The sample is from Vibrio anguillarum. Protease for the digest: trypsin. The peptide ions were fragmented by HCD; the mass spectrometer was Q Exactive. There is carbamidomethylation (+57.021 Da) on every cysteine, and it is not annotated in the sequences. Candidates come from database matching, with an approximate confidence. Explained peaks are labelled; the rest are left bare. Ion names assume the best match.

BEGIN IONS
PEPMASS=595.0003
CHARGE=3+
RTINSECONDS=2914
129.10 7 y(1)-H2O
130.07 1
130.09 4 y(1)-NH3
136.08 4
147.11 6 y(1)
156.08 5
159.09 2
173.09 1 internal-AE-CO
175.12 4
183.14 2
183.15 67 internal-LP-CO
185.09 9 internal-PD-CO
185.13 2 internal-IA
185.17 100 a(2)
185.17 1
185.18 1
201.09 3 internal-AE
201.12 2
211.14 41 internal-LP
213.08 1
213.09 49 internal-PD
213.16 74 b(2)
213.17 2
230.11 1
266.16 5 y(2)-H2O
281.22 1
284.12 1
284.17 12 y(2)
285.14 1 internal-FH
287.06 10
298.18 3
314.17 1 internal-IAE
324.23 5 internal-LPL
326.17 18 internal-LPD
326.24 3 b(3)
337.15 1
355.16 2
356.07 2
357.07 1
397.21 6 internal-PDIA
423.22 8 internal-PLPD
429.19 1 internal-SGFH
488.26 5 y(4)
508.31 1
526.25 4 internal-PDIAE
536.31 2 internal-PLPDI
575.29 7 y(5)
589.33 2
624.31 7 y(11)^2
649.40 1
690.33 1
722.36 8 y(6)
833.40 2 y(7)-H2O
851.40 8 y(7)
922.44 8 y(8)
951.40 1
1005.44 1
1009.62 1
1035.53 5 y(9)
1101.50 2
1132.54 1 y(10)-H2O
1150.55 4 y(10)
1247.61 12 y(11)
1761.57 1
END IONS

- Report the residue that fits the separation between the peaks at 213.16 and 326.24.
  The step is 113.08; leucine or isoleucine (L/I) has residue mass 113.08 and matches it.

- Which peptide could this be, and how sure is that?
  IVLPLPDIAEFSGFHK
ID confidence: 99%

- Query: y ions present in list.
  y1, y2, y4, y5, y6, y7, y8, y9, y10 and y11.

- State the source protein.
  Transporter (EAY07_00235, A0AAW4AYE4), residues 262 to 277; number of other genes with the same peptide: 1.

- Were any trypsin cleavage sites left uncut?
  Zero missed sites.

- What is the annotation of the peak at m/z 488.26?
  For m/z 488.26, the assignment is y(4): the last 4 residues (GFHK), charge 1+.